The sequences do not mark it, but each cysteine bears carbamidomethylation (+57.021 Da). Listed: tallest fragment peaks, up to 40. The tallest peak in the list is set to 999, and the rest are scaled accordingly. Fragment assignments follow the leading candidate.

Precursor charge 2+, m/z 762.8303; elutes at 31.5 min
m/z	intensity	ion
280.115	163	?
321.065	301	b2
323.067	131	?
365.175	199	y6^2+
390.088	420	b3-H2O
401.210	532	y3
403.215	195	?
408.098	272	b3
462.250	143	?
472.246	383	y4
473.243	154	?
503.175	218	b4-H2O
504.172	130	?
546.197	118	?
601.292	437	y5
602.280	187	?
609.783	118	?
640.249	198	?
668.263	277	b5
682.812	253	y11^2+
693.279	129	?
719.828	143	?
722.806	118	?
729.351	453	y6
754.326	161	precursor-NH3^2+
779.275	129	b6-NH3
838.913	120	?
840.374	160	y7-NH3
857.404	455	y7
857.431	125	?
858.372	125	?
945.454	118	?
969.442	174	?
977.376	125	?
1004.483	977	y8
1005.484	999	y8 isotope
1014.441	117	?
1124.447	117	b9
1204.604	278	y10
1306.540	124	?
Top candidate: CCSIFQQEAPER, 99%
Precursor error: -2.4 ppm | Protein match: C-C chemokine receptor type 5 (CCR5, P51681) | Position in protein: 323-334 | Organism: Homo sapiens | Neutral mass: 1523.646 Da

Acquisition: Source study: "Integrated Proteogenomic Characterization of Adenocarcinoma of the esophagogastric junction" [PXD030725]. The sample under study is from Homo sapiens. Sample conditions: material: esophagogastric junction tissue. Cleaved with trypsin. The instrument in this experiment was autoflex.